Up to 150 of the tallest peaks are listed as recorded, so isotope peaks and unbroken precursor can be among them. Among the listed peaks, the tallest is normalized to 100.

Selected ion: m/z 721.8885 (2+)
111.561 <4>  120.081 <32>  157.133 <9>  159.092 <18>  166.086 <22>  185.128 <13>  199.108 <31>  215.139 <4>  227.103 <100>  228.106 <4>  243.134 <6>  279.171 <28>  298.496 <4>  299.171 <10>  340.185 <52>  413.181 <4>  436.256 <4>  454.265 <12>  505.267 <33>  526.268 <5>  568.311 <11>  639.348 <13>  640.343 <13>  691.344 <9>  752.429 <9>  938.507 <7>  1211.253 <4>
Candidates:
  IANPTAALWPELF, 99%
Modified residues: none
Error: +1.3 ppm
Share of listed intensity explained: 97%
Cleavages seen: 8 of 12
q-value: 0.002
From protein: Pyruvate carboxylase (pyc, Q9KWU4)
Residues: 561-573
Taxon: Bacillus subtilis
Cleavage: one end was not made by the enzyme
Order taken from the database: I1-A2, P4-A6, P10-E11
Assigned peaks: 120.081 [imm F], 157.133 [a2], 159.092 [imm W], 166.086 [y1], 185.128 [b2], 199.108 [int PT], 215.139 [int EL-CO], 227.103 [int PE], 228.106 [int PE 13C], 243.134 [int EL], 279.171 [y2], 299.171 [b3], 340.185 [int PEL], 413.181 [int WPE], 454.265 [int PTAAL], 505.267 [y4], 526.268 [int LWPE], 568.311 [b6], 639.348 [b7], 640.343 [int PTAALW], 691.344 [y5], 752.429 [b8], 938.507 [b9]

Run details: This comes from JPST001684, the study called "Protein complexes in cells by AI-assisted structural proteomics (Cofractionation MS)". The specimen is from Bacillus subtilis subsp. subtilis str. 168. B. subtilis 168 cells crosslinked in cell with DSSO or untreated, lysed, native size-exclusion co-fractionation, trypsin digestion, C18 cleanup; label-free LC-MS/MS on Q Exactive HF with Ultimate 3000, 90 min gradient; MaxQuant peak lists. Sample details: strain: 168. The protease used was trypsin.